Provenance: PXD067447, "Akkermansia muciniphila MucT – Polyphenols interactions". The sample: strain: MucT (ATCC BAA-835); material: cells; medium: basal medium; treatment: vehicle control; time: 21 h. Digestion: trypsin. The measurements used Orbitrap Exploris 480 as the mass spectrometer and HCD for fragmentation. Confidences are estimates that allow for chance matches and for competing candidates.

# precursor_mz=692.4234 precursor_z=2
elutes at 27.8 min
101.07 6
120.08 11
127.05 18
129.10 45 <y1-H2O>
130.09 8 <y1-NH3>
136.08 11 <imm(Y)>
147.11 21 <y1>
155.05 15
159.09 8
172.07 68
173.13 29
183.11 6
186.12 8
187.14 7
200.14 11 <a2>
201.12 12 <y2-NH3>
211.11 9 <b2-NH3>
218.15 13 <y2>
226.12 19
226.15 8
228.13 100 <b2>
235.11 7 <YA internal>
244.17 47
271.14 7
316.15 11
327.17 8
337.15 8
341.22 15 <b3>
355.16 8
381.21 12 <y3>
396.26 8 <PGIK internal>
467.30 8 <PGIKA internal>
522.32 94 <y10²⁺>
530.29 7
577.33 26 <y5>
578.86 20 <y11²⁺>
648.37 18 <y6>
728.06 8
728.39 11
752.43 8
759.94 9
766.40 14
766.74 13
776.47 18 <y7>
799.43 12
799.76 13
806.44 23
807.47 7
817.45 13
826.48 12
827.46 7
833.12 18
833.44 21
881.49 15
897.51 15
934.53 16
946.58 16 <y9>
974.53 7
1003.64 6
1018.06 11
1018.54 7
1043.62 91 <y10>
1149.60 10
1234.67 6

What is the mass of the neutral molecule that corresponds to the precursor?
By the relation M = (m/z − 1.00728) × 2, M is 1382.832 Da.

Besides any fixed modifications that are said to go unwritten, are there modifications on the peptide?
No modification to report.

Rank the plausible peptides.
- LNLPGIKAPVYAK (0.99)
Another precursor seems to contribute: GNVTVDFSWKDGKVSNVKLYSAQPK (4+, m/z 692.62): b2 172.07, y2 244.17, b3 271.14, y5 530.29, y7 806.44, y8 934.53, y11 1234.67